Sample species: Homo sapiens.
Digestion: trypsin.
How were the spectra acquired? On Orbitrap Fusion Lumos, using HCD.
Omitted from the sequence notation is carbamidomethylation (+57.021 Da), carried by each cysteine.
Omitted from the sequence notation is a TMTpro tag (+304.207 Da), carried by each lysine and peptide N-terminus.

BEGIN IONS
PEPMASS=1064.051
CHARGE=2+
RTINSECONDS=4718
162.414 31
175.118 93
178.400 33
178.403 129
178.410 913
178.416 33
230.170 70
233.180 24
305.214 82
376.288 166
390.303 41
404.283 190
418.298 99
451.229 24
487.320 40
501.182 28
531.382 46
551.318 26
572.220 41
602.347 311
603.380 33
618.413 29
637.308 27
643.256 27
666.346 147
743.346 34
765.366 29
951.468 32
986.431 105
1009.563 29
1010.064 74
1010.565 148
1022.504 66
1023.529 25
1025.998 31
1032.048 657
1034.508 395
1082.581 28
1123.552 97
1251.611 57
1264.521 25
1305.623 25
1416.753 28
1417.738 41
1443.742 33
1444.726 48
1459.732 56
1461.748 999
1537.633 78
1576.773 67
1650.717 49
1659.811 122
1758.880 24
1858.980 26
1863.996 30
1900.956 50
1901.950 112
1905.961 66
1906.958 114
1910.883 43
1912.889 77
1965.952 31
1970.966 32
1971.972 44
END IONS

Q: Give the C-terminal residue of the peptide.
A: Residue: arginine (R).

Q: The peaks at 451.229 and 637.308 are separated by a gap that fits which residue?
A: The gap equals 186.079 and corresponds to tryptophan (W), which has a residue mass of 186.079.

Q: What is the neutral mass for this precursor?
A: Take the m/z, subtract 1.00728, multiply what remains by 2, and you get 2126.087 Da.

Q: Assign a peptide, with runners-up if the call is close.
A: VM[+15.9949]DPLQTASVQWFER, high, 99%

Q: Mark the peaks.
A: 175.118 y1; 305.214 intact tag; 376.288 a1; 404.283 b1; 451.229 y3; 487.320 b2-64; 551.318 b2; 602.347 b3-64; 637.308 y4; 666.346 b3; 765.366 y5; 951.468 y7; 1022.504 y8; 1032.048 parent-64^2+; 1123.552 y9; 1251.611 y10; 1443.742 y12-18; 1444.726 y12-17; 1461.748 y12; 1576.773 y13; 1659.811 y14-64

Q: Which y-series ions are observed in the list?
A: y1, y3, y4, y5, y7, y8, y9, y10, y12 and y13.